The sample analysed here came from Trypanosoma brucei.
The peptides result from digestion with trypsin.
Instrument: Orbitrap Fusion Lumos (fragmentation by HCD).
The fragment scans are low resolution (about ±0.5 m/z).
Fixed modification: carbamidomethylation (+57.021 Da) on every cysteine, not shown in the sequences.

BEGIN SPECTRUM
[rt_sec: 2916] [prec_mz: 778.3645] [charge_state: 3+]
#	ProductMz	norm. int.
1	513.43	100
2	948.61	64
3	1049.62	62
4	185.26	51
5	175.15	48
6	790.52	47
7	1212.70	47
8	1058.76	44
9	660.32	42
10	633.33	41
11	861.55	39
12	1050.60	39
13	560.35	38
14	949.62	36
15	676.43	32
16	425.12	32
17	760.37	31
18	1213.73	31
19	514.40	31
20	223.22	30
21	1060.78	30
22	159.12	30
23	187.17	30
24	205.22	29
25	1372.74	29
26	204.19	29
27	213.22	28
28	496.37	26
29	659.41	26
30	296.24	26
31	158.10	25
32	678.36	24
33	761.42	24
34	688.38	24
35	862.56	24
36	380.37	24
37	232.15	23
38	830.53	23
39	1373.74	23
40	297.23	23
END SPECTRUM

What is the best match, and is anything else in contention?
CATGGGSSVALCYTSANYPLQR - almost certain, 99%

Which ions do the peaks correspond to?
y1-17 at 158.10, y1 at 175.15, a2 at 204.19, b2 at 232.15, b7^2 at 296.24, y4-17 at 496.37, y4 at 513.43, y4 13C at 514.40, y5-17 at 659.41, b8-18 at 660.32, y5 at 676.43, b8 at 678.36, y6 at 790.52, b10-18 at 830.53, y7 at 861.55, y7 13C at 862.56, y8 at 948.61, y8 13C at 949.62, y9 at 1049.62, y9 13C at 1050.60, y10 at 1212.70, y10 13C at 1213.73, y11 at 1372.74, y11 13C at 1373.74

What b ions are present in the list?
b2, b7 and b8.